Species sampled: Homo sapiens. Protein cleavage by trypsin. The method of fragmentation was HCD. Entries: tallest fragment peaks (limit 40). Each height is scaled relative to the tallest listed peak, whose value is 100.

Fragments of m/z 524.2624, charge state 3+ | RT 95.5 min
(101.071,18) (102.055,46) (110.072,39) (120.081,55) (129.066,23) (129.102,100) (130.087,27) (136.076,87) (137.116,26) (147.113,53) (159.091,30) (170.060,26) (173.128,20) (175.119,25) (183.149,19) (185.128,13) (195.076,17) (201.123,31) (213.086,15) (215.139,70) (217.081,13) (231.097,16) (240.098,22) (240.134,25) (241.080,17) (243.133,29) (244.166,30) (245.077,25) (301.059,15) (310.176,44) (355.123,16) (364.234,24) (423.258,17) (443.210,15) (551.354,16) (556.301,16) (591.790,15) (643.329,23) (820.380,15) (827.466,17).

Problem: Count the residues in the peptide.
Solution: 12 amino acid residues.

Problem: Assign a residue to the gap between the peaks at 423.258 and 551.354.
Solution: A difference of 128.096 is observed; it matches lysine (K), residue mass 128.095.

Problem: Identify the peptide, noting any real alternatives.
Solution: LEEQDEFEKIYK (99%)

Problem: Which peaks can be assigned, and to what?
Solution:
101.071  Imm-Q
102.055  Imm-E
120.081  Imm-F
129.102  y(1)-18
130.087  y(1)-17
136.076  Imm-Y
147.113  y(1)
215.139  a(2)
243.133  b(2)
310.176  y(2)
423.258  y(3)
551.354  y(4)
591.790  y(9)-17^2
827.466  y(6)

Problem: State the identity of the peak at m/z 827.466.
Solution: m/z 827.466 is y(6): the last 6 residues (FEKIYK), charge 1+.

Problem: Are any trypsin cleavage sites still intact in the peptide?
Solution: The number of missed sites is 1: after K9.

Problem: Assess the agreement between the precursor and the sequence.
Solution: Theoretical m/z = 524.2594, thus error = +5.8 ppm.